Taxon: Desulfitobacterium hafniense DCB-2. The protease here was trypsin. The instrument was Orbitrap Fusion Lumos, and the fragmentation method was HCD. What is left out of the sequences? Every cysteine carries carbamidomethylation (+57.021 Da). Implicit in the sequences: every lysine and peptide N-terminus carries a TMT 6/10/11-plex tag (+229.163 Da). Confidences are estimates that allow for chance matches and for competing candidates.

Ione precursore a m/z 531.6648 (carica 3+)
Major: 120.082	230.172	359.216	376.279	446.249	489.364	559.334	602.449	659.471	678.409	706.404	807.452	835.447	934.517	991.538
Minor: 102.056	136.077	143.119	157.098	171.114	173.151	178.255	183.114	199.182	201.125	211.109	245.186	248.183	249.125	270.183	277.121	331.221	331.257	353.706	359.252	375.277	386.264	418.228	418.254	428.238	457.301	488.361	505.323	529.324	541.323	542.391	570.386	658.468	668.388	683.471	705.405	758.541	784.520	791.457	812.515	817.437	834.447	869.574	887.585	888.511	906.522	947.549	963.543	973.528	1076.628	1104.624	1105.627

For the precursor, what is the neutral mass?
1591.973 Da, from (m/z − 1.00728) × 3.

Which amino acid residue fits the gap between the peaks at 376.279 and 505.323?
Gap: 129.044 | Match: glutamate (E) | Residue mass: 129.043

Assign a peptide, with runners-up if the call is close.
* LGGILEIYEK	high

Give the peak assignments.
{"376.279": "y1", "230.172": "whole tag", "102.056": "immonium E", "812.515": "b6", "570.386": "b4", "668.388": "y3", "505.323": "y2", "683.471": "b5", "136.077": "immonium Y", "457.301": "b3", "542.391": "a4", "359.252": "y1-NH3", "784.520": "a6"}

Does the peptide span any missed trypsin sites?
None were missed.